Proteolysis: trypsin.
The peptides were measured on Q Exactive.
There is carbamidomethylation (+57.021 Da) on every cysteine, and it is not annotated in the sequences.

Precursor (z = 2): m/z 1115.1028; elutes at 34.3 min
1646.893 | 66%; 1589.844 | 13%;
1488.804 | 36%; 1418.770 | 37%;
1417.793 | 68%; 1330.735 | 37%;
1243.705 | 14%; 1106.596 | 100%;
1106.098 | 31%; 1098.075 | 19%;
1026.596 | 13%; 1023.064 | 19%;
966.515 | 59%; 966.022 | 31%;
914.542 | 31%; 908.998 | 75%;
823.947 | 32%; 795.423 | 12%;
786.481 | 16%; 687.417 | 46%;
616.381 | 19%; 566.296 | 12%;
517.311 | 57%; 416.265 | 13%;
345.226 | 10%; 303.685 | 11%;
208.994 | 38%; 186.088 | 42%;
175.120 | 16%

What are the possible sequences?
ANINGLGTASSSNKQVAVTAGLR - very strong, 99%

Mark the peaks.
175.12 y_1, 186.09 b_2, 345.23 y_3, 416.27 y_4, 517.31 y_5, 566.30 b_6-NH3, 616.38 y_6, 687.42 y_7, 786.48 y_8, 795.42 y_16^2+, 823.95 y_17^2+, 909.00 y_19^2+, 914.54 y_9, 966.02 y_20^2+, 966.52 y_20^2+ M+1, 1106.10 prec-H2O^2+, 1106.60 prec-NH3^2+, 1243.71 y_12, 1330.74 y_13, 1417.79 y_14, 1488.80 y_15, 1589.84 y_16, 1646.89 y_17

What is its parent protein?
Porin (DF015_12240, A0AB74D8H2, Burkholderia ubonensis), residues 356 to 378; number of other genes with the same peptide: 1.